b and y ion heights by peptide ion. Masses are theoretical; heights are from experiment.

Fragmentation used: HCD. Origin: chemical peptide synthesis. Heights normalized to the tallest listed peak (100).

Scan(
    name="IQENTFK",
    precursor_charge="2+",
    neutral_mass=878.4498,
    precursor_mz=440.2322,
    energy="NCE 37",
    x=[147.113, 242.150, 294.181, 371.193, 395.229, 509.272, 638.314, 766.373],
    I=[72, 22, 100, 2, 50, 49, 65, 43],
    ion=["y(1)", "b(2)", "y(2)", "b(3)", "y(3)", "y(4)", "y(5)", "y(6)"]
)

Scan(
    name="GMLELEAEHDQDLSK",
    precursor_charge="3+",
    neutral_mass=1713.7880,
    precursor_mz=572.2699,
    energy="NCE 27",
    x=[147.113, 189.069, 234.145, 302.153, 347.229, 421.704, 431.196, 462.256, 486.225, 521.744, 586.265, 590.314, 642.807, 705.341, 707.328, 763.870, 842.400, 971.443, 1042.480, 1171.523, 1284.607],
    I=[4, 20, 5, 7, 5, 3, 2, 1, 1, 9, 13, 3, 63, 3, 65, 100, 7, 4, 6, 3, 2],
    ion=["y(1)", "b(2)", "y(2)", "b(3)", "y(3)", "y(7)^2", "b(4)", "y(4)", "y(8)^2", "y(9)^2", "y(10)^2", "y(5)", "y(11)^2", "y(6)", "y(12)^2", "y(13)^2", "y(7)", "y(8)", "y(9)", "y(10)", "y(11)"]
)

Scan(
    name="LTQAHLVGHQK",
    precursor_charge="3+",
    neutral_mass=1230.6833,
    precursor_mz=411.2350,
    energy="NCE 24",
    x=[147.113, 215.139, 341.206, 409.735, 445.254, 469.252, 509.283, 551.294, 559.807, 568.320, 681.404, 818.463],
    I=[9, 11, 4, 9, 12, 9, 30, 8, 100, 6, 5, 3],
    ion=["y(1)", "b(2)", "y(6)^2", "y(7)^2", "y(8)^2", "y(4)", "y(9)^2", "b(5)", "y(10)^2", "y(5)", "y(6)", "y(7)"]
)

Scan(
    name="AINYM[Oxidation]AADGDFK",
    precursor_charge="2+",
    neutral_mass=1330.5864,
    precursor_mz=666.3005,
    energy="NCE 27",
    x=[147.113, 185.128, 294.181, 299.171, 409.208, 435.687, 462.235, 466.230, 517.218, 574.240, 581.257, 609.270, 630.782, 652.294, 680.307, 723.331, 751.344, 866.371, 870.366, 1033.430, 1038.420, 1147.472],
    I=[9, 48, 37, 53, 4, 3, 11, 26, 19, 32, 24, 7, 6, 42, 4, 95, 2, 1, 92, 65, 3, 100],
    ion=["y(1)", "b(2)", "y(2)", "b(3)", "y(3)", "y(8)^2", "b(4)", "y(4)", "y(9)^2", "y(10)^2", "y(5)", "b(5)", "y(11)^2", "y(6)", "b(6)", "y(7)", "b(7)", "b(8)", "y(8)", "y(9)", "b(10)", "y(10)"]
)

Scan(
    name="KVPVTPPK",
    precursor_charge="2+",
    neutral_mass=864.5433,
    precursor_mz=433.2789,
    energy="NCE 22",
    x=[147.113, 228.171, 244.166, 311.700, 319.697, 341.218, 369.231, 442.266, 525.340, 541.334, 622.392, 638.387, 719.445, 737.456],
    I=[1, 22, 1, 1, 20, 8, 2, 3, 2, 1, 1, 100, 1, 12],
    ion=["y(1)", "b(2)", "y(2)", "b(6)^2", "y(6)^2", "y(3)", "y(7)^2", "y(4)", "b(5)", "y(5)", "b(6)", "y(6)", "b(7)", "y(7)"]
)

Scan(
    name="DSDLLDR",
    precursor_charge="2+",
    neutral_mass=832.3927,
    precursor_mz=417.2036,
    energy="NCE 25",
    x=[175.119, 203.066, 258.661, 290.146, 318.093, 359.690, 403.230, 431.177, 516.314, 544.261, 631.341, 718.373],
    I=[18, 30, 3, 27, 33, 2, 83, 5, 63, 1, 100, 5],
    ion=["y(1)", "b(2)", "y(4)^2", "y(2)", "b(3)", "y(6)^2", "y(3)", "b(4)", "y(4)", "b(5)", "y(5)", "y(6)"]
)

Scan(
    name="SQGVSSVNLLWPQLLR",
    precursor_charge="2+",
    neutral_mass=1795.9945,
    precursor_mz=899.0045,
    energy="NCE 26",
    x=[175.119, 216.098, 273.119, 288.203, 372.188, 401.287, 459.220, 529.346, 546.252, 626.398, 645.320, 713.414, 759.363, 791.459, 812.478, 872.447, 925.562, 985.531, 1038.646, 1152.689, 1171.611, 1251.757, 1268.663, 1338.789, 1425.821, 1524.890, 1581.911],
    I=[4, 13, 16, 5, 12, 2, 4, 2, 2, 100, 3, 1, 2, 2, 64, 9, 30, 9, 10, 32, 9, 8, 1, 9, 23, 1, 4],
    ion=["y(1)", "b(2)", "b(3)", "y(2)", "b(4)", "y(3)", "b(5)", "y(4)", "b(6)", "y(5)", "b(7)", "y(12)^2", "b(8)", "y(14)^2", "y(6)", "b(9)", "y(7)", "b(10)", "y(8)", "y(9)", "b(11)", "y(10)", "b(12)", "y(11)", "y(12)", "y(13)", "y(14)"]
)